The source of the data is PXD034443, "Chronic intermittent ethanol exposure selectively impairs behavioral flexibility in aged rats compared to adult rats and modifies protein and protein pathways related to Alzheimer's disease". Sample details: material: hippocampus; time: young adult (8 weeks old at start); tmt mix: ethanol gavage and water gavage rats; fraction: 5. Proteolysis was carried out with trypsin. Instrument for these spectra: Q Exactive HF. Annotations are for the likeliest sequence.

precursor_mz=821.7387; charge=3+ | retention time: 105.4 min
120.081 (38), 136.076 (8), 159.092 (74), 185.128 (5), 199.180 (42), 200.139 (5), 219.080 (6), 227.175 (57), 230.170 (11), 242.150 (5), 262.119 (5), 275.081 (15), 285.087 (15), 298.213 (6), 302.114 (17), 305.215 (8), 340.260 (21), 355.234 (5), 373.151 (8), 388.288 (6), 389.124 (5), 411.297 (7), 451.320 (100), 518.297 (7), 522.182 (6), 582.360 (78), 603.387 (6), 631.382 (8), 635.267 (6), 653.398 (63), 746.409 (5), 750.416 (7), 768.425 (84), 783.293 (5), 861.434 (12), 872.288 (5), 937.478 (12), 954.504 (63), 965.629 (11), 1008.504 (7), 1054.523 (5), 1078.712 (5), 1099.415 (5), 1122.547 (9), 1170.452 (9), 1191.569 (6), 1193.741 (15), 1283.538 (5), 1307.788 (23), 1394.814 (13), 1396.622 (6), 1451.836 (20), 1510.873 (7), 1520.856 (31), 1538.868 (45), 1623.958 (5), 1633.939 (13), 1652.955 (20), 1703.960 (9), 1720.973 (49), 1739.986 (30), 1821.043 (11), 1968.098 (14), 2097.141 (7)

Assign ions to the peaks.
m/z 120.081: immonium F
m/z 136.076: immonium Y
m/z 159.092: immonium W
m/z 185.128: LA internal
m/z 199.180: a2
m/z 227.175: b2
m/z 242.150: LAG internal
m/z 262.119: FN internal
m/z 275.081: NC(+57.02) internal
m/z 298.213: LLA internal
m/z 302.114: WD internal
m/z 305.215: tag ion
m/z 340.260: b3
m/z 355.234: LLAG internal
m/z 373.151: WDA internal
m/z 389.124: NC(+57.02)N internal
m/z 411.297: b4
m/z 451.320: y1
m/z 582.360: y2
m/z 603.387: a6
m/z 631.382: b6
m/z 653.398: y3
m/z 746.409: b7
m/z 750.416: y4-H2O
m/z 768.425: y4
m/z 861.434: b8
m/z 937.478: y5-NH3
m/z 954.504: y5
m/z 1008.504: b9
m/z 1122.547: b10
m/z 1396.622: b12

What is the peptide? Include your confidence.
LLLAGYDDFNC(+57.02)NIWDAMK(+304.21)
Confidence in the match: 99%

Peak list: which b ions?
b2, b3, b4, b6, b7, b8, b9, b10 and b12.

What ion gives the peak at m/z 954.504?
m/z 954.504 is due to y5, that is, the last 5 residues (WDAMK), charge 1+.

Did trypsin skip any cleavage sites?
Zero missed sites.

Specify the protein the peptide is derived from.
Guanine nucleotide-binding protein G(I)/G(S)/G(T) subunit beta-2 (Gnb2, P54313), residues 284 to 301.